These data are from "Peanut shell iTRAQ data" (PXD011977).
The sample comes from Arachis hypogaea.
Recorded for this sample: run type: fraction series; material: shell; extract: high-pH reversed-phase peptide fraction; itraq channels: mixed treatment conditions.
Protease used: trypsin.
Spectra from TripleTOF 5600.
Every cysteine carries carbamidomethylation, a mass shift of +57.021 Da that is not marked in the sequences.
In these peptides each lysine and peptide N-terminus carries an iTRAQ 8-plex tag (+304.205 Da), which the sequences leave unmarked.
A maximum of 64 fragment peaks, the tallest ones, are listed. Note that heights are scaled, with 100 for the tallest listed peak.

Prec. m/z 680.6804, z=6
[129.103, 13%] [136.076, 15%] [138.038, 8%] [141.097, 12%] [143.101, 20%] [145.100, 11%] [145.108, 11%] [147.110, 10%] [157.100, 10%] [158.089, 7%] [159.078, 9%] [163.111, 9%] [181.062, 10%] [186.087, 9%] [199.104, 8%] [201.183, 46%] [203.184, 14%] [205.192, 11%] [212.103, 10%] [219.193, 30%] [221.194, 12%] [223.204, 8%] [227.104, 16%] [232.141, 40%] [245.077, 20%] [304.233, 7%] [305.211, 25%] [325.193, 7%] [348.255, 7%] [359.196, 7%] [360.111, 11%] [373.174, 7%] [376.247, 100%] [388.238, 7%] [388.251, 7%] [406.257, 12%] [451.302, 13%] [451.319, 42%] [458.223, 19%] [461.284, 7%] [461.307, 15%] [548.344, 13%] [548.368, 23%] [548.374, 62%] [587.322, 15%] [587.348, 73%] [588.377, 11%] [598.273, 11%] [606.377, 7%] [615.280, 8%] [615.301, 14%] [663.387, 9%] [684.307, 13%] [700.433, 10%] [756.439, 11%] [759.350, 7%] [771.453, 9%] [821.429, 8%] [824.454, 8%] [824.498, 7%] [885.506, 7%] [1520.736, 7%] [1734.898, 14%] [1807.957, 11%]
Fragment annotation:
- 451.319: y1 +K
- 548.368: y2 +P
- 663.387: y3 +D
- 376.247: b1 +A
- 587.348: b3 +PN
- 700.433: b4 +L
- 771.453: b5 +A
- 885.506: b6 +N
- 348.255: a1
- 305.211: tag ion
Proposed sequence: APNLANAGPKPESSSIAQDDEDVDETGVDPK - 0.90
Mods: only the fixed ones; Molecular formula: C152[13C]21H280N45[15N]3O64; Theoretical neutral mass: 4078.0747 Da; Precursor error: -8.8 ppm; Intensity explained: 30%; Cleavages seen: 8 of 30; Observed mass: 4078.039 Da; Order not fixed by the main ion series: P2-N3, A7-V28